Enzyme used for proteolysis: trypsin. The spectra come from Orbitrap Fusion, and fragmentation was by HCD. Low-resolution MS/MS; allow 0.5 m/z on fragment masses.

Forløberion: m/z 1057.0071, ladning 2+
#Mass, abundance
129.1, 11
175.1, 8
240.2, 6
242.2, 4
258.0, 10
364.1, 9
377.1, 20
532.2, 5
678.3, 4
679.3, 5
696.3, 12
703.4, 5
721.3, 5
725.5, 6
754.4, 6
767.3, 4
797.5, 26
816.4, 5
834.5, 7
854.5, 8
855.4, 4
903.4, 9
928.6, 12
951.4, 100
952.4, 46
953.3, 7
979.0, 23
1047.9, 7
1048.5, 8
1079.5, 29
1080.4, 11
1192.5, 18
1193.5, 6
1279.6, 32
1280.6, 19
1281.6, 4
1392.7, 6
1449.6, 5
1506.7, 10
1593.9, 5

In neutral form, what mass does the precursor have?
The value is 2112.000 Da, the product of (m/z − 1.00728) and 2.

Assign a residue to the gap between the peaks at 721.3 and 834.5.
The observed gap, 113.2, agrees with the residue mass of leucine or isoleucine (L/I), 113.1.

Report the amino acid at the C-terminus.
R, that is, arginine.

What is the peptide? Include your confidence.
GVTFDSGGISLKPSSGMDAMR (confidence 0.99)

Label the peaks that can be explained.
951.4 [y9], 952.4 [y9 iso1], 1279.6 [y12], 1079.5 [y10], 797.5 [y16(2+)], 979.0 [y19(2+)], 377.1 [y3], 1280.6 [y12 iso1], 1192.5 [y11], 928.6 [y18(2+)], 129.1 [a2], 1080.4 [y10 iso1], 258.0 [b3], 1506.7 [y15], 903.4 [b10-H2O], 854.5 [y8], 175.1 [y1], 834.5 [b9], 1047.9 [prec-H2O(2+)], 1392.7 [y13], 725.5 [y14(2+)], 1193.5 [y11 iso1], 240.2 [b3-H2O], 721.3 [b8], 703.4 [b8-H2O], 1449.6 [y14], 816.4 [b9-H2O], 767.3 [y7], 855.4 [y8 iso1]

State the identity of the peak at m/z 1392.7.
That peak, m/z 1392.7, is y13: the last 13 residues (ISLKPSSGMDAMR), charge 1+.

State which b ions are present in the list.
b3, b8 and b9.

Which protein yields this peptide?
Cytosol aminopeptidase (lap3.L, A0A974I2Y8), residues 282 to 302.

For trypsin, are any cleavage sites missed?
No missed cleavages.